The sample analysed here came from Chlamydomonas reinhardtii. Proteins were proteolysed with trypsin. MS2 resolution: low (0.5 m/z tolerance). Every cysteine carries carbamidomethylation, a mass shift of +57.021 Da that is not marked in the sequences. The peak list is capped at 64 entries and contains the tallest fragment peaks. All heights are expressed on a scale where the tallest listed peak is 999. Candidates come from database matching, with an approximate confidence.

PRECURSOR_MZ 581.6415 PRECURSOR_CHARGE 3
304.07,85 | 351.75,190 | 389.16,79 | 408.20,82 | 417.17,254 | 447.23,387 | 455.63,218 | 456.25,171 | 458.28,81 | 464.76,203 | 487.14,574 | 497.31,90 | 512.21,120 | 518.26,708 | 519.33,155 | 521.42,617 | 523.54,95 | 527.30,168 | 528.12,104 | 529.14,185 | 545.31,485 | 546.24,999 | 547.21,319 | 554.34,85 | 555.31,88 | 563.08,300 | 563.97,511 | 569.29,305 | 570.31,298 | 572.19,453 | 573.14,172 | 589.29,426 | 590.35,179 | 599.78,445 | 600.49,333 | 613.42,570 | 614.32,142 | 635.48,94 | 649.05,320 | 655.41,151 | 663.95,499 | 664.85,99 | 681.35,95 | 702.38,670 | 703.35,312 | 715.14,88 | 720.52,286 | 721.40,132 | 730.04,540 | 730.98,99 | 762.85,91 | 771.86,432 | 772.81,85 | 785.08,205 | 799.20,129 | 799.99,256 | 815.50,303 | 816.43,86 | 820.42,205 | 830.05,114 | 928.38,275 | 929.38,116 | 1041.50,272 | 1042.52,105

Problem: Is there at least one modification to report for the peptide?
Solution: None to report.

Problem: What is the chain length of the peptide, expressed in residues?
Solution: Length: 17 residues.

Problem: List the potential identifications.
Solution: SSELGAPQSAIIAANWK
Match probability: 99%

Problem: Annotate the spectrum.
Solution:
304.07  b3
351.75  y6(2+)
389.16  a4
408.20  y7(2+)
417.17  b4
447.23  y3
464.76  b10(2+)
487.14  y9(2+)
512.21  b11-H2O(2+)
518.26  y4
519.33  y4 isotope
521.42  b11(2+)
545.31  b6
589.29  y5
590.35  y5 isotope
599.78  y11(2+)
613.42  b13(2+)
635.48  y12(2+)
649.05  b14(2+)
663.95  y13(2+)
702.38  y6
703.35  y6 isotope
720.52  y14(2+)
785.08  y15(2+)
799.20  b16(2+)
815.50  y7
816.43  y7 isotope
928.38  b10
929.38  b10 isotope
1041.50  b11
1042.52  b11 isotope

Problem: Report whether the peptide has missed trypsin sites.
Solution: None present.

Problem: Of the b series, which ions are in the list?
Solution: b3, b4, b6, b10, b11, b13, b14 and b16.

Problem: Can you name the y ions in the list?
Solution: y3, y4, y5, y6, y7, y9, y11, y12, y13, y14 and y15.